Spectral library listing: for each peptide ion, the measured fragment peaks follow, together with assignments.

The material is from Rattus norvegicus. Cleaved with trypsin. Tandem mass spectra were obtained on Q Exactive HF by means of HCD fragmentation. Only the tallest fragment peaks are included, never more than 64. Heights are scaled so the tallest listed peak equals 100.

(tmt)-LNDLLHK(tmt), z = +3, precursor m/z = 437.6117
110.063   2.1
110.072   100.0 [immonium H]
110.085   2.4
136.076   5.6
156.077   4.4
175.119   3.0
176.107   5.5
185.165   2.2
199.180   5.8 [internal LL-CO]
227.177   3.3 [internal LL]
230.171   32.5 [tag ion]
233.129   5.7
257.172   32.8 [y2++]
261.123   2.7
262.181   9.4
276.179   33.2
283.684   22.0
297.682   45.1
301.209   5.7
304.284   3.0
304.323   3.2
313.714   2.3 [y3++]
318.144   3.3
330.271   2.5
332.722   5.3
340.228   4.3
343.256   3.3 [b1+]
354.223   12.1
372.279   2.8
373.187   4.3
376.276   81.0 [y1+]
391.193   3.2
400.278   2.6
410.767   4.6
413.303   2.6
414.291   26.2
447.315   2.4
457.298   43.7 [b2+]
465.211   2.3
472.254   2.6
477.191   2.3
489.361   52.4
490.274   3.6
513.337   34.1 [y2+]
523.356   4.9
546.382   38.3
550.364   2.2
551.351   35.5
554.763   2.2
566.363   8.2
572.325   53.7 [b3+]
594.358   39.6
602.343   3.3
602.445   37.7
626.422   4.9 [y3+]
645.451   21.5
664.435   3.8
685.409   24.9 [b4+]
693.409   2.1
693.539   2.3
715.528   5.7
770.497   3.1 [a5+]
798.497   11.6 [b5+]
824.436   2.4
How sure: 95%

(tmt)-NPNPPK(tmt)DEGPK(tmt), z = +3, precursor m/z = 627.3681
110.072   34.0
112.087   6.8
136.076   13.1
173.149   7.5
175.119   50.4
212.103   7.1
217.595   21.1
217.622   11.3
230.171   67.9 [tag ion]
248.181   20.1
273.213   6.7
316.219   8.5 [a1+]
331.217   7.6
344.213   44.8 [b1+]
376.276   13.5 [y1+]
384.187   14.7
419.242   10.4
472.297   9.3
473.326   6.7 [y2+]
530.351   38.2 [y3+]
549.755   27.7
555.310   16.9 [b3+]
556.306   6.9
564.347   39.0
574.954   12.2
590.306   7.2
595.365   26.7
595.851   22.4
596.347   73.6
597.792   12.7
599.340   6.8
605.808   13.1
606.295   100.0
609.362   25.0
611.354   17.3 [b7++]
612.974   7.2
613.321   9.9
618.333   9.6
618.809   27.5
619.303   31.5
620.985   16.8
621.313   34.9
621.685   17.2
622.339   10.3
659.392   12.0 [y4+]
663.395   48.0 [y8++]
691.364   13.0
746.417   13.2
768.944   38.4 [y10++]
826.443   11.8
830.372   13.1
853.449   7.0
854.432   16.3
861.474   14.1
861.992   28.8
863.496   28.9
863.982   11.3
919.435   9.9
924.430   6.8
1025.464   8.3
1080.509   12.8
1096.528   14.0
1097.519   29.5
1099.514   23.8
How sure: 99%